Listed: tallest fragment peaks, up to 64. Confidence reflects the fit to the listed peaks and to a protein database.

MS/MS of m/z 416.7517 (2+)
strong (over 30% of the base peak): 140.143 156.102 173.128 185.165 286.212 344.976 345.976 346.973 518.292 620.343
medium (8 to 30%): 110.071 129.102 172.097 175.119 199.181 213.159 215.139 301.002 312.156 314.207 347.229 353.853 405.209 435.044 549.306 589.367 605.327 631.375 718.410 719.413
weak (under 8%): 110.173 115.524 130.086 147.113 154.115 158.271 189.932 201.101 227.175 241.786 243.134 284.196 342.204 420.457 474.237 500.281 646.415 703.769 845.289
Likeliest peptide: IVAMAK[Lactyl]K
Probability: 0.90
Modifications: lactylation on K6 | Chemical formula: C37H69N9O10S | Precursor mass error: +0.0 ppm | Bond coverage: 5 of 6 | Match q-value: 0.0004 | Order not fixed by the main ion series: M4-A5
Fragment matches:
* 147.113 = y1
* 347.229 = y2
* 549.306 = y4
* 620.343 = y5
* 719.413 = y6
* 213.159 = b2
* 284.196 = b3
* 129.102 = y1-H2O
* 130.086 = y1-NH3
* 185.165 = a2
* 474.237 = internal-AMAK[Lactyl]

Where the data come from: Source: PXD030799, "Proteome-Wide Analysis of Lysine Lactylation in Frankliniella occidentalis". This one is from Frankliniella sp. BIOUG14947-G11. Conditions of this sample: material: whole insect; extract: anti-lactyllysine immunoaffinity enrichment. The proteins were cleaved with trypsin. Fragmentation: HCD; instrument: Q Exactive HF.